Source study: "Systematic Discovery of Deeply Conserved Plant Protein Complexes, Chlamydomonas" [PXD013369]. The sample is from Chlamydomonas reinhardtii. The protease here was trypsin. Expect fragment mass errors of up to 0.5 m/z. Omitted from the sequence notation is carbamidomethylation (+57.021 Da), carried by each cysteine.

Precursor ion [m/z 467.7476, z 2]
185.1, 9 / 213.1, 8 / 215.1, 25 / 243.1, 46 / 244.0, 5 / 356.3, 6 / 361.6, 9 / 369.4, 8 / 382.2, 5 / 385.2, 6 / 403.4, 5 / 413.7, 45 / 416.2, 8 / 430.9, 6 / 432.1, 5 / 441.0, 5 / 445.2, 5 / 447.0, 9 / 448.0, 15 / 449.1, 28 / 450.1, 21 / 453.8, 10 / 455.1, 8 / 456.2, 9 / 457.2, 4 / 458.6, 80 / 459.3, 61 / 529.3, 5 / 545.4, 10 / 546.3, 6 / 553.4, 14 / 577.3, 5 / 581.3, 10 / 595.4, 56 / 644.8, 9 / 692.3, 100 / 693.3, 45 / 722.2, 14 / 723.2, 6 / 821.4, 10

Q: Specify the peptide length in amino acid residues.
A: It contains 8 residues.

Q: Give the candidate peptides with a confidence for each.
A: IEFEPTAK 95%

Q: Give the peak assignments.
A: 215.1 a2+, 243.1 b2+, 416.2 y4+, 458.6 precursor-H2O++, 545.4 y5+, 692.3 y6+, 693.3 y6+ isotope, 821.4 y7+

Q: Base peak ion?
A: What appears at m/z 692.3 is y6+, namely the last 6 residues (FEPTAK), charge 1+.